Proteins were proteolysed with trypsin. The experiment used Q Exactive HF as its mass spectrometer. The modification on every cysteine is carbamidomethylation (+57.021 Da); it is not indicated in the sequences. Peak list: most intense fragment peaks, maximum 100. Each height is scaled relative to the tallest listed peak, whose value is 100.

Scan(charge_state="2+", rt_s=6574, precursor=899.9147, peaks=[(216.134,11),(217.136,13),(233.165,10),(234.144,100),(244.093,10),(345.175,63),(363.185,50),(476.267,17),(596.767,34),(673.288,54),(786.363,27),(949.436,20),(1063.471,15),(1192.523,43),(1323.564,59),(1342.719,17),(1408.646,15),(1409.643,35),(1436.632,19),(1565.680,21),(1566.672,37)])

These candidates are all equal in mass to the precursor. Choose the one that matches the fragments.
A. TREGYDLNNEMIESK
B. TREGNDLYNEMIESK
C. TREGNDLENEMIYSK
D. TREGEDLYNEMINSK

Option B: TREGNDLYNEMIESK. How many b and y ions match? 10 for A, 12 for B, 4 for C and 2 for D.

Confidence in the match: very strong, 99%
Fragment matches:
y2-H2O+ 216.134
y2+ 234.144
internal NE 244.093
y3-H2O+ 345.175
y3+ 363.185
y4+ 476.267
b10++ 596.767
b6+ 673.288
b7+ 786.363
b8+ 949.436
b9+ 1063.471
b10+ 1192.523
b11+ 1323.564
a12+ 1408.646
b12+ 1436.632
b13+ 1565.680
b13+ isotope 1566.672